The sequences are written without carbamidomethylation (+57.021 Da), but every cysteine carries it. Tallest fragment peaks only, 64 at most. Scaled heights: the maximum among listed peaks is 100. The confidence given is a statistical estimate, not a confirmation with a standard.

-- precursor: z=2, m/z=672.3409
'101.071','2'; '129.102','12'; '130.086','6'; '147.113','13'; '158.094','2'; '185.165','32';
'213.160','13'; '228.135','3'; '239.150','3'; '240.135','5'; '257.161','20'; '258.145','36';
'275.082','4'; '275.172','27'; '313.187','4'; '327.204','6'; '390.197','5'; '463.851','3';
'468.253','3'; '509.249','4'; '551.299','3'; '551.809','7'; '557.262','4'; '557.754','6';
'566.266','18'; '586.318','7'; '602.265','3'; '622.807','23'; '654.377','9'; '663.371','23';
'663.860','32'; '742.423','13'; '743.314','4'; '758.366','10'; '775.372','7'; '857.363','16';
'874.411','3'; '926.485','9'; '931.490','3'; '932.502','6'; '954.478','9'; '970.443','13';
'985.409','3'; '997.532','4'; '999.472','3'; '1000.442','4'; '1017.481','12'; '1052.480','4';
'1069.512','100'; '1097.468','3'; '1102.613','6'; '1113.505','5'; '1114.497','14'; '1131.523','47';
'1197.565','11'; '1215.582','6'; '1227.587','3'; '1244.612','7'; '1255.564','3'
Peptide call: VLNCDRPVDQK
P(correct): 99%
Mods: only the fixed ones | Chemical formula: C55H94N18O19S | Theoretical neutral mass: 1342.6663 Da | Matched intensity: 74% | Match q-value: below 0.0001 | Source protein: Fumarate hydratase (TGME49_267330, S8EVV6) | Position in protein: 236-246 | Order taken from the database: C4-D5, P7-V8
Fragment annotation:
101.071 imm(Q)
129.102 y1-H2O
130.086 y1-NH3
147.113 y1
185.165 a2
213.160 b2
228.135 int. LN
257.161 y2-H2O
258.145 y2-NH3
275.082 int. NC
275.172 y2
327.204 b3
390.197 y3
509.249 y8++
557.262 y9-H2O++
557.754 y9-NH3++
566.266 y9++
586.318 y5
602.265 b5
622.807 y10++
742.423 y6
758.366 b6
926.485 a8
954.478 b8
999.472 y8-H2O
1000.442 y8-NH3
1017.481 y8
1052.480 b9-NH3
1069.512 b9
1113.505 y9-H2O
1114.497 y9-NH3
1131.523 y9
1197.565 b10
1227.587 y10-NH3
1244.612 y10

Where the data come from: The sample was sourced from Toxoplasma gondii ME49. Bead-bound proteins boiled in reducing buffer, partly separated on 12% Bis-Tris gel, Coomassie-stained, excised, reduced, alkylated, trypsin-digested in gel; 2 h C18 nanoLC on Orbitrap Eclipse, data-dependent HCD MS2. enzyme=trypsin. Recorded on Orbitrap Eclipse.